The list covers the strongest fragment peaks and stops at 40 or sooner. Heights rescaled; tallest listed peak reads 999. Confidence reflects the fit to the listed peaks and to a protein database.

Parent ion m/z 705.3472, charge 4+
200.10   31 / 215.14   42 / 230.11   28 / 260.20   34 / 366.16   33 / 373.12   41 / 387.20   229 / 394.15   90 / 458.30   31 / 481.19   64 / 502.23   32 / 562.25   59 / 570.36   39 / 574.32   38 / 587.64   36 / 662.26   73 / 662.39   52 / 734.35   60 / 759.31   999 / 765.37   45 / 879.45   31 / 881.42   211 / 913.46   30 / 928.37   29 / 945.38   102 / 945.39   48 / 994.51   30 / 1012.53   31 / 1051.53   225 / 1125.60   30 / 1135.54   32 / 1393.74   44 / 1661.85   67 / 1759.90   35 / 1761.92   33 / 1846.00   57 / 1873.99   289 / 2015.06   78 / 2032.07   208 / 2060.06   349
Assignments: 387.20 = y3 +PDR, 502.23 = y4 +D, 662.26 = y5 +C(+57.02), 759.31 = y6 +P, 945.39 = y7 +W, 394.15 = b3 +C(+39.99)LH, 481.19 = b4 +S, 765.37 = b7 +VGK, 1661.85 = b15, 587.64 = b16³⁺ +V, 1873.99 = b17 +L, 2060.06 = b18 +W, 928.37 = y7-NH3, 562.25 = b5-H2O, 366.16 = a3, 1846.00 = a17, 2032.07 = a18, 373.12 = int. PC(+57.02)D
Assignment: C(+39.99)LHSVGKPLKEGEKDVLWPC(+57.02)DPDR [40%]

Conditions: Origin (species): Nematostella vectensis. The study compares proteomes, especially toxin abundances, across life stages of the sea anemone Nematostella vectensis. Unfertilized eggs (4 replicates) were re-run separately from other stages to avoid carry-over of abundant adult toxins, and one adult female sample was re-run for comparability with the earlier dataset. For digestion, trypsin was used. MS used: Q Exactive. These are deconvoluted peaks, so an ion of higher charge, the precursor included, can appear at its 1+ m/z.